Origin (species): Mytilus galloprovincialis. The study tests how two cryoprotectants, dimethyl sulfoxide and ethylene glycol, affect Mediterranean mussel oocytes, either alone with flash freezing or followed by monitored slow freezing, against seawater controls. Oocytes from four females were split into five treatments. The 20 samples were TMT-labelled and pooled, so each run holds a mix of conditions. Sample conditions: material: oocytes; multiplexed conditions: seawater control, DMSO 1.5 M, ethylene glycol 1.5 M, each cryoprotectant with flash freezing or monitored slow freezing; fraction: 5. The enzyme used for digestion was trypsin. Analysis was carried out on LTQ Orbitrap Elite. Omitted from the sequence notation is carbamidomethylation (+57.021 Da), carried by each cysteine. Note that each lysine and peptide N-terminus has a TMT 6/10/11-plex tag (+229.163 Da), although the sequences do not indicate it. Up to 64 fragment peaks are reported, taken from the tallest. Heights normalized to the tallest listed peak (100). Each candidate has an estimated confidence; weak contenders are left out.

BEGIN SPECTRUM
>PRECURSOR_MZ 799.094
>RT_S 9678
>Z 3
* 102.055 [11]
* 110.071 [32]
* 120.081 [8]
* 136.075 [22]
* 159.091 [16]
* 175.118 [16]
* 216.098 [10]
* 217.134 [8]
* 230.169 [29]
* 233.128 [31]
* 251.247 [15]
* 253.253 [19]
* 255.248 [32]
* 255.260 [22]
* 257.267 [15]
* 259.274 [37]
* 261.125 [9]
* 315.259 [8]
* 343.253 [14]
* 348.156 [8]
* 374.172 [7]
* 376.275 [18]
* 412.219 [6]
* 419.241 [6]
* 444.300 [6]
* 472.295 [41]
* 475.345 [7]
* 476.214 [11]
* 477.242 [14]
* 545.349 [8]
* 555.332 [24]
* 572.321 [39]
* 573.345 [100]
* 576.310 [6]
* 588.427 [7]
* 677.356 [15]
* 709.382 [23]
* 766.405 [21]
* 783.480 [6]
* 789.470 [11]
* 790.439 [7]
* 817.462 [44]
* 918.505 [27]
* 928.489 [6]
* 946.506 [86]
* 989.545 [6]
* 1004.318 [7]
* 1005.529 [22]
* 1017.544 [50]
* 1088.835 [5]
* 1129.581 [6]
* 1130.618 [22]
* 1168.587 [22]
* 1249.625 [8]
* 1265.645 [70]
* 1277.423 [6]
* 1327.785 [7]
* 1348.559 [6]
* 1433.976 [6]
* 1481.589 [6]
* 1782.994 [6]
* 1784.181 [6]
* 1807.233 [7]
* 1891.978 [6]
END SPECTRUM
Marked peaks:
- y1 +R, 175.118
- y4 +SSQ, 477.242
- y5 +V, 576.310
- y6 +T, 677.356
- y7 +I, 790.439
- y8 +Q, 918.505
- y9 +S, 1005.529
- y10 +Y, 1168.587
- y11 +P, 1265.645
- b1 +I, 343.253
- b2 +E, 472.295
- b3 +T, 573.345
- b5 +PF, 817.462
- b6 +E, 946.506
- b7 +A, 1017.544
- b8 +I, 1130.618
- b3-H2O, 555.332
- b6-H2O, 928.489
- a1, 315.259
- a2, 444.300
- a3, 545.349
- a5, 789.470
- a7, 989.545
- SQ internal, 216.098
- PY-CO internal, 233.128
- PY internal, 261.125
- FEA internal, 348.156
- PFE internal, 374.172
- PYSQ internal, 476.214
- E immonium, 102.055
- F immonium, 120.081
- Y immonium, 136.075
- intact tag, 230.169
Sequences that fit:
1. IETPFEAIPYSQITVSSQR | very high
Modified residues: only the fixed ones | Chemical formula: C105[13C]4H172N25[15N]O34 | Theoretical neutral mass: 2394.2634 Da | Explained intensity: 65% | Backbone bonds with an ion: 15 of 18 | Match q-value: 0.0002 | Neutral mass: 2394.260 Da | Stretches of unproven order: P4-F5, S16-Q18